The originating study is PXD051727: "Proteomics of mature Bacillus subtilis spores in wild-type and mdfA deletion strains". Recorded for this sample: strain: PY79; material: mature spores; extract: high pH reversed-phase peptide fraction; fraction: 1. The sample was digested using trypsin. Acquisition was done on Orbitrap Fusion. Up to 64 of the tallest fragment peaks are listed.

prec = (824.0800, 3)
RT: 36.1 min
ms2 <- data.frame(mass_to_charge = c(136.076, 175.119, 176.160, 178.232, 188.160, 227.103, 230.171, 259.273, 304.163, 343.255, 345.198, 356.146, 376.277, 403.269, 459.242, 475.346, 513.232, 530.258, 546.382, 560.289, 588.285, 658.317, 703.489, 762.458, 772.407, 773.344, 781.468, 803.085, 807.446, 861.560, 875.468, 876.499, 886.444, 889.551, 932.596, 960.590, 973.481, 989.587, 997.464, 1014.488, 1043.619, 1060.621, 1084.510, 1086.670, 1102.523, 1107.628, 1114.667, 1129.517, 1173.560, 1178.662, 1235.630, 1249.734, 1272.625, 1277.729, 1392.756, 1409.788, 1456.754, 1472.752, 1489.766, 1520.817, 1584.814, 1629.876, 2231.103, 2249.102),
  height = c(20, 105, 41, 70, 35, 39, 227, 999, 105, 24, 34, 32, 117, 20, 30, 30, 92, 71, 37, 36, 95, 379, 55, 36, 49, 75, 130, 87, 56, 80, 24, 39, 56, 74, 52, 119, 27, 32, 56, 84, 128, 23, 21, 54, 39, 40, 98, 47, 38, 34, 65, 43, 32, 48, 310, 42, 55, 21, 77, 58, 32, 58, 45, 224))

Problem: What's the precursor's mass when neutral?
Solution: The value is 2469.218 Da, the product of (m/z − 1.00728) and 3.

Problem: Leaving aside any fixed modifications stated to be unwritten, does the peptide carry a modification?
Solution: Yes. Mods: a TMT 6/10/11-plex tag on the N-terminus, a TMT 6/10/11-plex tag on K3 and oxidation on M7.

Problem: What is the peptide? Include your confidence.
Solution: [+229.1629]-SGK[+229.1629]GTAM[+15.9949]AYDQIDGAPEER, confident

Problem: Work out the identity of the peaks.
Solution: [(175.119, "y1+"), (304.163, "y2+"), (530.258, "y4+"), (658.317, "y6+"), (773.344, "y7+"), (1014.488, "y9+"), (1129.517, "y10+"), (889.551, "b5+"), (960.590, "b6+"), (1107.628, "b7+"), (1178.662, "b8+"), (1456.754, "b10+"), (1584.814, "b11+"), (513.232, "y4-NH3+"), (997.464, "y9-NH3+"), (1114.667, "b8-CH4SO+"), (1277.729, "b9-CH4SO+"), (1392.756, "b10-CH4SO+"), (1520.817, "b11-CH4SO+"), (703.489, "a3+"), (861.560, "a5+"), (932.596, "a6+"), (356.146, "internal PEE"), (136.076, "imm(Y)"), (230.171, "intact tag")]

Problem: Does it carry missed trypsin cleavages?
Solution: Number missed: 1, directly after K3.

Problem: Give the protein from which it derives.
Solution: Elongation factor Tu (tuf, P33166), residues 40 to 58.

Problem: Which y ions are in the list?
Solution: y1, y2, y4, y6, y7, y9 and y10.

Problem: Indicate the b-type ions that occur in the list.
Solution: b5, b6, b7, b8, b10 and b11.